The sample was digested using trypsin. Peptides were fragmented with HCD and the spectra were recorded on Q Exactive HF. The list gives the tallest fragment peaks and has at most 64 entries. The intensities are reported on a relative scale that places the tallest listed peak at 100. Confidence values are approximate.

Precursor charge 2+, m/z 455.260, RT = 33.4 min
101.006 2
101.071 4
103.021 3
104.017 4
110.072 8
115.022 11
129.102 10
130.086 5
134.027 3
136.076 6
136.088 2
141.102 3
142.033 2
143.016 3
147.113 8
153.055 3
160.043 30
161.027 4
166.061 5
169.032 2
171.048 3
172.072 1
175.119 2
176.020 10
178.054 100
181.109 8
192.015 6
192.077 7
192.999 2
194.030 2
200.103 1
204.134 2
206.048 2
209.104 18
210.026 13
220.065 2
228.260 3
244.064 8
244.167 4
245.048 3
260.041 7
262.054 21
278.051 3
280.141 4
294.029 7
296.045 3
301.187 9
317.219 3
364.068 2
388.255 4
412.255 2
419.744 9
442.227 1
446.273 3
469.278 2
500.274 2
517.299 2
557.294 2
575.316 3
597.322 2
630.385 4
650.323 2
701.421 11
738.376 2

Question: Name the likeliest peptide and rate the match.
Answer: AHALEAGLK [0.99]

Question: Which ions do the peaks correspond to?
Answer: immonium H = 110.07; y1-18 = 129.10; y1-17 = 130.09; y1 = 147.11; a2 = 181.11; b2 = 209.10; b3 = 280.14; y3 = 317.22; y4 = 388.26; y8(2+) = 419.74; y5-17 = 500.27; y5 = 517.30; y6 = 630.39; b7 = 650.32; y7 = 701.42

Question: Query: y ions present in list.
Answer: y1, y3, y4, y5, y6, y7 and y8.

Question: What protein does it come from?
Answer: Triosephosphate isomerase (LOC112452999, A0A6J1PI87, Temnothorax curvispinosus), residues 159 to 167 (other genes whose proteins hold it: 1).

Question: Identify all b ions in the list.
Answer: b2, b3 and b7.